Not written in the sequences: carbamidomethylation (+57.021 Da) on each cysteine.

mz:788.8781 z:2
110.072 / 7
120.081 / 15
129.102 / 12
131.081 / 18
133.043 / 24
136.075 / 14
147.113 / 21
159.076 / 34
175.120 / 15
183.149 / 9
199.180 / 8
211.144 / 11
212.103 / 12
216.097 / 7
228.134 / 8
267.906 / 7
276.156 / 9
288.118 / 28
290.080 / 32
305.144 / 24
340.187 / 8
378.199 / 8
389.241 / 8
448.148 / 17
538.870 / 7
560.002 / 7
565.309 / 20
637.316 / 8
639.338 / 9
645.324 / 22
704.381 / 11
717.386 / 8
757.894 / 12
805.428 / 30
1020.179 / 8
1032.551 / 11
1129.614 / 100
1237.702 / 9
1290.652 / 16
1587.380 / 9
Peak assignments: 147.113 (y1) | 276.156 (y2) | 389.241 (y3) | 704.381 (y6) | 805.428 (y7) | 1032.551 (y9) | 1129.614 (y10) | 565.309 (y10++) | 645.324 (y11++) | 159.076 (b2) | 288.118 (b3) | 448.148 (b4) | 129.102 (y1-H2O) | 131.081 (a2) | 212.103 (int PN) | 228.134 (int NL) | 290.080 (int EC) | 133.043 (Imm-C(cam))
Call: SAECPNLTDSLLEK
Confidence: secure
Could also be: -
Modifications: only the fixed ones | Formula: C65H109N17O26S | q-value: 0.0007 | Source protein: Beta-crystallin B3 (Crybb3, Q9JJU9) | Residues: 42-55 | Measured neutral mass: 1575.742 Da

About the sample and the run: The origin of the sample is Mus musculus. Retinal proteomes of inherited retinal degeneration mouse models were compared with age- and sex-matched wild-type mice to find shared disease pathways and possible drug targets in retinitis pigmentosa. This set holds the rd10 cohort reared in darkness to postnatal day 28, then moved to cyclic light and sampled at postnatal day 38, with 6 rd10 and 6 wild-type retinas analysed by data-dependent acquisition. Conditions of this sample: material: retina; genotype: Pde6b rd10 homozygous; health: retinitis pigmentosa model; time: postnatal day 38; setting: dark rearing to postnatal day 28, then cyclic light rearing for 9 days; sex: male. Peptides were generated by digestion with trypsin. Note that the data were acquired on Q Exactive with HCD fragmentation.